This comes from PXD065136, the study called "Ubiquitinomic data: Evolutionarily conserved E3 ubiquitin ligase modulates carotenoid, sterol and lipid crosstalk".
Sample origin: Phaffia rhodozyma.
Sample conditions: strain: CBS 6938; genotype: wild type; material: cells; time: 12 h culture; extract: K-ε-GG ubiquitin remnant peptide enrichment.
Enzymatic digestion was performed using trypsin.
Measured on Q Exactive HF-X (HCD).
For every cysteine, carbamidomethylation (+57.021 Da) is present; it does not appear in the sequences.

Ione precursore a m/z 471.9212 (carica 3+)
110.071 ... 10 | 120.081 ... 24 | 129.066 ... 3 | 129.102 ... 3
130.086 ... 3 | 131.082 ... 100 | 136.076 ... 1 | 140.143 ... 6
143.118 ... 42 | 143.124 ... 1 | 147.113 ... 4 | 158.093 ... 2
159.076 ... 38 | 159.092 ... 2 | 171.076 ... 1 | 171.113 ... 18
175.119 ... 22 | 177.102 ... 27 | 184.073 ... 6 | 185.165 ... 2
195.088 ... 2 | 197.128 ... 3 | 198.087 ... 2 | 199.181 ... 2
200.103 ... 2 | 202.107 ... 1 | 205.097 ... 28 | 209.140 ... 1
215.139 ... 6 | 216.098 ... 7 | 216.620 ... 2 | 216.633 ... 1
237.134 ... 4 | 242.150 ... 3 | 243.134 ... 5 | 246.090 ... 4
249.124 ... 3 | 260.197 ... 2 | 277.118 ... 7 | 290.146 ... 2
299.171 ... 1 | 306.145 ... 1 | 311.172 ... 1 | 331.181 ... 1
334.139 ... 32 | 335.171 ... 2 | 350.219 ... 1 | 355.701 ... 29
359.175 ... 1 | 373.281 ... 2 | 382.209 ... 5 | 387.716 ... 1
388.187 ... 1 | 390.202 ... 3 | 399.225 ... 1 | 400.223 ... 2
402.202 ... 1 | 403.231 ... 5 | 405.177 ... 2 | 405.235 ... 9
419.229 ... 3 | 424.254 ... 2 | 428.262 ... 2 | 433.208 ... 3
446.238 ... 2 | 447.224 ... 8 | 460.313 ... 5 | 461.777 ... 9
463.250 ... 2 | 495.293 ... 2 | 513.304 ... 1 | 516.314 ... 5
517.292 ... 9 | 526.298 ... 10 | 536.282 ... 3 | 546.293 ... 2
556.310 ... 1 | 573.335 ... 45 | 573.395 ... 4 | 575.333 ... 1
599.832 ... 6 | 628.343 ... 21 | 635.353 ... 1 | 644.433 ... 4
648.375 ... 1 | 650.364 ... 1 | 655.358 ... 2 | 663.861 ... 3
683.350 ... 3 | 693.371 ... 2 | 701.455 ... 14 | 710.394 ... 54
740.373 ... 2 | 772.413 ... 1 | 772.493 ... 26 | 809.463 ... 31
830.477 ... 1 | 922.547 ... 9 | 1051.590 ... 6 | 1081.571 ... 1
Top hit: SAGFEIVHGLLDR [99%]
Molecular formula: C63H100N18O19
Theoretical neutral mass: 1412.7412 Da
Error: +0.4 ppm
Backbone bonds with an ion: 12 of 12
From protein: Phenylalanine--tRNA ligase beta subunit (A0A0F7SK82)
Location: 503-515
Species: Phaffia rhodozyma
Neutral mass: 1412.742 Da
Stretches of unproven order: none
Interpreted peaks: 131.08 is a2 | 710.39 is y6 | 573.34 is y5 | 143.12 is int GL-CO | 159.08 is b2 | 334.14 is int GFE | 809.46 is y7 | 355.70 is y6++ | 205.10 is int GF | 177.10 is int GF-CO | 120.08 is imm(F) | 175.12 is y1 | 628.34 is y11++ | 171.11 is int GL | 526.30 is y9++ | 110.07 is imm(H) | 461.78 is y8++ | 517.29 is y9-H2O++ | 922.55 is y8 | 405.24 is y7++ | 447.22 is int GFEI | 277.12 is int FE | 216.10 is b3 | 215.14 is int EI-CO | 1051.59 is y9 | 599.83 is y10++ | 516.31 is y4 | 403.23 is y3 | 243.13 is int EI | 237.13 is int VH | 663.86 is y12++ | 129.07 is int AG | 419.23 is y11+++ | 249.12 is int FE-CO | 390.20 is int FEI | 195.09 is int HG | 400.22 is y10+++ | 405.18 is int AGFE | 290.15 is y2 | 693.37 is y6-NH3 | 198.09 is b3-H2O | 158.09 is y1-NH3 | 556.31 is y5-NH3 | 209.14 is int VH-CO | 350.22 is int IVH | 399.23 is int GLLD